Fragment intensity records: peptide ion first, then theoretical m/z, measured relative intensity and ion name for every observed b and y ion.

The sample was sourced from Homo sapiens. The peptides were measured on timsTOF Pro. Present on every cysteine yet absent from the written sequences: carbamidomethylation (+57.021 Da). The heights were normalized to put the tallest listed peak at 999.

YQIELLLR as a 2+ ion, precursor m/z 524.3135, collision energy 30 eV
	292.1292   173 b2
	401.2871   442 y3
	514.3712   608 y4
	643.4138   403 y5
	756.4978   999 y6
	884.5564   218 y7

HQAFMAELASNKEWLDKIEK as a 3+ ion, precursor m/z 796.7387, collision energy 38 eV
	266.1248   870 b2
	276.1554   603 y2
	337.1619   603 b3
	343.6576   388 b6(2+)
	389.2395   448 y3
	408.1789   577 b7(2+)
	464.7209   594 b8(2+)
	484.2303   551 b4
	500.2395   577 b9(2+)
	517.3344   999 y4
	530.7873   542 y8(2+)
	594.8348   698 y9(2+)
	615.2708   431 b5
	632.3614   560 y5
	651.8563   474 y10(2+)
	686.3079   224 b6
	695.3723   663 y11(2+)
	729.3457   370 b13(2+)
	730.8908   233 y12(2+)
	745.4454   370 y6
	787.4329   594 y13(2+)
	815.3505   740 b7
	878.9274   766 b15(2+)
	887.4727   810 y15(2+)
	928.4346   465 b8
	931.5247   198 y7
	936.4409   224 b16(2+)
	952.9930   86 y16(2+)
	999.4717   95 b9
	1000.4883   560 b17(2+)
	1026.5271   439 y17(2+)
	1057.0304   95 b18(2+)
	1060.5674   198 y8
	1062.0457   465 y18(2+)
	1121.5516   448 b19(2+)
	1126.0750   405 y19(2+)
	1188.6624   190 y9
	1200.5466   327 b11
	1389.7373   95 y11

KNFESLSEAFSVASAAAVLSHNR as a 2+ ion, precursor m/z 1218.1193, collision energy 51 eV
	426.2208   542 y3
	513.2528   999 y4
	606.2882   880 b5
	626.3369   423 y5
	719.3723   423 b6
	725.4053   880 y6
	867.4796   356 y8
	935.4469   779 b8
	938.5167   372 y9
	1025.5487   762 y10
	1096.5858   169 y11
	1153.5524   626 b10
	1195.6542   169 y12
	1282.6863   203 y13

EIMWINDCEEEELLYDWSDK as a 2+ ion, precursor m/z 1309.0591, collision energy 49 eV
	262.1397   874 y2
	349.1718   527 y3
	374.1744   999 b3
	535.2511   291 y4
	560.2537   943 b4
	650.2780   791 y5
	673.3378   638 b5
	787.3807   583 b6
	813.3414   958 y6
	902.4077   166 b7
	926.4254   361 y7
	1039.5095   333 y8
	1062.4384   153 b8
	1168.5521   153 y9

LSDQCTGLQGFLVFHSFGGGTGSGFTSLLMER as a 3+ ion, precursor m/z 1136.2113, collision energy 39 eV
	304.1616   151 y2
	444.2089   999 b4
	548.2861   651 y4
	604.2396   363 b5
	661.3702   575 y5
	705.2872   605 b6
	849.4499   636 y7
	875.3928   984 b8
	920.9360   394 y18(2+)
	969.4644   726 b17(2+)
	994.4702   363 y19(2+)
	997.9751   363 b18(2+)
	1003.4513   166 b9
	1044.0044   590 y20(2+)
	1100.5464   711 y21(2+)
	1105.5204   166 b21(2+)
	1134.0311   893 b22(2+)
	1140.5718   151 y10
	1174.0806   681 y22(2+)
	1177.5471   409 b23(2+)
	1202.5913   515 y23(2+)
	1320.6252   197 b12
	1351.6735   409 y26(2+)
	1482.2125   741 y28(2+)

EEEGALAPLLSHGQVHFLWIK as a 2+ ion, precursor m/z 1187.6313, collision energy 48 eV
	445.1565   946 b4
	446.2762   789 y3
	516.1936   701 b5
	559.3602   999 y4
	629.2777   579 b6
	700.3148   508 b7
	843.4875   403 y6
	1127.6360   596 y9
	1304.6481   175 b13
	1674.9479   368 y14

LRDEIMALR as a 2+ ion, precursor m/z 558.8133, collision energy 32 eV
	270.1924   629 b2
	288.2030   234 y2
	359.2401   188 y3
	385.2194   188 b3
	490.2806   149 y4
	514.2620   999 b4
	603.3647   78 y5
	627.3461   298 b5
	732.4073   305 y6
	758.3865   448 b6
	829.4236   409 b7
	847.4342   448 y7
	942.5077   156 b8

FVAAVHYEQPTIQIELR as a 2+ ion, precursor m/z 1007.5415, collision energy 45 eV
	247.1441   312 b2
	288.2030   656 y2
	318.1812   677 b3
	389.2183   343 b4
	417.2456   635 y3
	488.2867   312 b5
	530.3297   583 y4
	625.3456   999 b6
	658.3882   645 y5
	771.4723   458 y6
	788.4090   104 b7
	872.5200   260 y7
	917.4516   250 b8
	969.5728   552 y8
	1045.5101   510 b9
	1097.6313   250 y9
	1142.5629   291 b10
	1356.6947   500 b12
	1389.7373   427 y11
	1526.7961   104 y12

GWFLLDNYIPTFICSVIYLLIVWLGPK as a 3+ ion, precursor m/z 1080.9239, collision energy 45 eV
	244.1080   277 b2
	301.1870   533 y3
	391.1765   310 b3
	414.2711   547 y4
	504.2605   506 b4
	600.3504   999 y5
	601.3708   607 y10(2+)
	617.3446   702 b5
	699.4188   547 y6
	732.3715   513 b6
	812.5029   580 y7
	846.4145   270 b7
	925.5870   560 y8
	1009.4778   419 b8
	1038.6710   317 y9
	1060.1049   412 y18(2+)
	1116.6469   695 y19(2+)
	1122.5619   641 b9
	1198.1786   209 y20(2+)
	1201.7344   135 y10
	1219.6146   189 b10
	1314.8184   74 y11
	1320.6624   67 b11

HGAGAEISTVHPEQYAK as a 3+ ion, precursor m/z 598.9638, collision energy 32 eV
	195.0876   132 b2
	218.1499   188 y2
	266.1248   138 b3
	318.6586   30 b7(2+)
	319.6609   200 y5(2+)
	323.1462   407 b4
	362.1747   96 b8(2+)
	381.2133   135 y3
	394.1833   245 b5
	436.7167   320 y7(2+)
	486.2509   317 y8(2+)
	509.2718   161 y4
	523.2260   529 b6
	530.7621   69 b11(2+)
	536.7747   72 y9(2+)
	579.2885   33 b12(2+)
	580.2908   314 y10(2+)
	636.3100   218 b7
	636.8328   155 y11(2+)
	638.3144   269 y5
	643.8098   123 b13(2+)
	707.8391   619 b14(2+)
	723.3420   129 b8
	735.3672   999 y6
	765.3834   105 y14(2+)
	789.3708   544 b15(2+)
	800.9019   176 y15(2+)
	824.3897   224 b9
	824.8893   117 b16(2+)
	829.4127   227 y16(2+)
	872.4261   188 y7
	923.4581   227 b10
	971.4945   194 y8
	1060.5171   159 b11
	1072.5422   90 y9
	1159.5742   305 y10
	1272.6583   33 y11

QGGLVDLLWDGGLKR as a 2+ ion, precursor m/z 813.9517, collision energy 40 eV
	356.1928   852 b4
	530.3409   590 y5
	570.2882   377 b6
	645.3679   999 y6
	683.3723   459 b7
	796.4564   852 b8
	831.4471   966 y7
	944.5312   410 y8
	982.5356   410 b9
	1271.7107   672 y11